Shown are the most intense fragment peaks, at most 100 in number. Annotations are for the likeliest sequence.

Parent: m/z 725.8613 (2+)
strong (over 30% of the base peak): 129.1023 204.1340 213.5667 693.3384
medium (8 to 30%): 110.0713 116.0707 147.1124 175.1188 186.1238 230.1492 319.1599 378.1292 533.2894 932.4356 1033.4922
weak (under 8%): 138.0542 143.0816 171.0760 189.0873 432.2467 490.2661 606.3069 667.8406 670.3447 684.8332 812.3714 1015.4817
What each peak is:
| m/z | ion |
|---|---|
| 110.07 | immonium H |
| 129.10 | y1-H2O |
| 147.11 | y1 |
| 171.08 | b2-H2O |
| 186.12 | y2-H2O |
| 189.09 | b2 |
| 204.13 | y2 |
| 230.15 | TK internal |
| 319.16 | y3 |
| 432.25 | y4 |
| 533.29 | y5 |
| 670.34 | y6 |
| 932.44 | y8 |
| 1015.48 | y9-H2O |
| 1033.49 | y9 |
Putative peptide: STTKTDFHTLDGK [very strong]
Formula: C62H99N17O23
Calculated monoisotopic mass: 1449.7100 Da
Precursor error: -1.3 ppm
Explained intensity: 68%
Backbone bonds with an ion: 9 of 12
Neutral mass: 1449.708 Da
Order not shown by the fragments: S1-T2, T3-K4, D6-F7

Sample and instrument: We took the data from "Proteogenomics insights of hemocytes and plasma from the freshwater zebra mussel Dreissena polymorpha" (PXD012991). Species of origin: Dreissena polymorpha. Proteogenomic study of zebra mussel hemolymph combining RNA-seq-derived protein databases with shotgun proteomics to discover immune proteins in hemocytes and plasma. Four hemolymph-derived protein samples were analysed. Proteins run briefly into SDS-PAGE, excised as a single band, trypsin digested; peptides analysed by LC-MS/MS on a Q Exactive HF. The proteins underwent trypsin digestion.